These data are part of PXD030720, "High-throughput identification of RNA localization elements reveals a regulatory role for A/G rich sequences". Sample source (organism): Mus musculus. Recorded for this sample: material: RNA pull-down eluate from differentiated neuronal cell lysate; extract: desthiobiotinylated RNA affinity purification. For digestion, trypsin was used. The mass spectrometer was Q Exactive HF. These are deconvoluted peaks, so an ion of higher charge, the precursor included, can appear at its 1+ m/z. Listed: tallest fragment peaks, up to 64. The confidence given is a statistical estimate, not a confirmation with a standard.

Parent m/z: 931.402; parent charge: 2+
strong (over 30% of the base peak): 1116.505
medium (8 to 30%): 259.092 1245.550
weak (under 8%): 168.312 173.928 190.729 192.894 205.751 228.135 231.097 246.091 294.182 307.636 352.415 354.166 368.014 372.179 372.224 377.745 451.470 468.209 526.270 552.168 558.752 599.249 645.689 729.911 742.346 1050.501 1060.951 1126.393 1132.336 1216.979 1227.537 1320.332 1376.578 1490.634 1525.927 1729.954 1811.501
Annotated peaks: 1116.505 y_9; 1245.550 y_10; 259.092 b_2; 228.135 int. IN; 468.209 b_4-H2O; 742.346 y_6; 1490.634 y_12; 526.270 y_4; 599.249 b_5-H2O; 231.097 a_2; 1376.578 y_11; 1227.537 y_10-H2O; 558.752 y_9²⁺; 354.166 b_3-H2O; 246.091 int. NM; 372.179 b_3; 294.182 y_2
Best match: EEINMEPNYSETMFK (prob. 99%)
Modifications: none; Formula: C80H120N18O29S2; Calculated monoisotopic mass: 1860.7910 Da; Explained intensity: 76%; Cleavages seen: 8 of 14; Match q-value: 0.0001; Source protein: Inhibitor of Bruton tyrosine kinase (Ibtk, Q6ZPR6); Residues: 963-977; Neutral mass: 1860.789 Da; Residues the ladder does not order: P7-Y9, S10-E11, T12-M13, F14-K15